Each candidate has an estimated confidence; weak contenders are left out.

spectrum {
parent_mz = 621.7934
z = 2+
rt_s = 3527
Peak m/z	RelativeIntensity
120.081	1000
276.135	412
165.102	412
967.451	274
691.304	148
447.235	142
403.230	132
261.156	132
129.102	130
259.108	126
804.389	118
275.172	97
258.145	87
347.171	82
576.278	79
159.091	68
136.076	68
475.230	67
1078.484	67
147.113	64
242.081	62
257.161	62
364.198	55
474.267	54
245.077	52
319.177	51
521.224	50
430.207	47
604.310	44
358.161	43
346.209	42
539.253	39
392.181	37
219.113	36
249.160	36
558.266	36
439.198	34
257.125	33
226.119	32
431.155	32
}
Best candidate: FQYLDEWNK [very strong]
Elemental formula: C59H79N13O17; Monoisotopic mass: 1241.5717 Da; Mass error: +0.4 ppm; Cleavages seen: 7 of 8; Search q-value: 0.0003; Protein's organism: Dehalobacter restrictus; Stretches of unproven order: F1-Q2
Fragment assignments: 120.081 (Imm-F); 276.135 (b2); 967.451 (y7); 691.304 (y5); 447.235 (y3); 261.156 (y2); 129.102 (y1-H2O); 259.108 (b2-NH3); 804.389 (y6); 576.278 (y4); 159.091 (Imm-W); 136.076 (Imm-Y); 147.113 (y1); 245.077 (DE internal); 521.224 (YLDE internal); 430.207 (y3-NH3); 358.161 (LDE internal); 539.253 (y8-H2O++); 392.181 (YLD internal); 558.266 (y4-H2O); 439.198 (b3); 431.155 (DEW internal)

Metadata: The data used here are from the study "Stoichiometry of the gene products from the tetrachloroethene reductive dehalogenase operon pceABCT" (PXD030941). The sample analysed here came from Dehalobacter restrictus. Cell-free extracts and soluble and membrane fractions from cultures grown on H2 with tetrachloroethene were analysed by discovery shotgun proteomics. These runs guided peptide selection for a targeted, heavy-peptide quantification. Cleavage enzyme: trypsin. Precursors were fragmented using HCD; instrument: Orbitrap Exploris 480.